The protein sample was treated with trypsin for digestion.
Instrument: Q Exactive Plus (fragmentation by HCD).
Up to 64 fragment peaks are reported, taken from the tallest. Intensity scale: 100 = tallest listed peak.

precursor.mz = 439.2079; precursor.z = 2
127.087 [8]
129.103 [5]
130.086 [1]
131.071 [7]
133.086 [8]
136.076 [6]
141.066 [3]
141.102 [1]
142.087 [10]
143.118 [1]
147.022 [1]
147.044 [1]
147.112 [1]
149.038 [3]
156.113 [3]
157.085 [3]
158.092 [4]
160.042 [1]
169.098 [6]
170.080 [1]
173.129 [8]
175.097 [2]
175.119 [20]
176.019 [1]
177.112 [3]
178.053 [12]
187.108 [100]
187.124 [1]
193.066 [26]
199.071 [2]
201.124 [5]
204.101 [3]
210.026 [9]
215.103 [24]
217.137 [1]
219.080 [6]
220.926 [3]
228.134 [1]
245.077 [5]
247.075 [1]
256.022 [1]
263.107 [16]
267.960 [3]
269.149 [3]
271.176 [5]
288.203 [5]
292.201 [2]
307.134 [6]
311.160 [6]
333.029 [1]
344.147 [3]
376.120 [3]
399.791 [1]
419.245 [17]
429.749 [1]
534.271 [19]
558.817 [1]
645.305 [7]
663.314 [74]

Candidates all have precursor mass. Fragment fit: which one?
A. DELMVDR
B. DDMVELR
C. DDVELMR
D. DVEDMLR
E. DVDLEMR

Option: D; peptide: DVEDMLR.

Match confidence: very strong
Matched peaks: [(175.12, "y1 +R"), (288.20, "y2 +L"), (419.25, "y3 +M"), (534.27, "y4 +D"), (663.31, "y5 +E"), (215.10, "b2 +DV"), (344.15, "b3 +E"), (158.09, "y1-NH3"), (271.18, "y2-NH3"), (645.31, "y5-H2O"), (187.11, "a2"), (219.08, "internal-DM-CO"), (245.08, "internal-ED"), (247.08, "internal-DM"), (376.12, "internal-EDM")]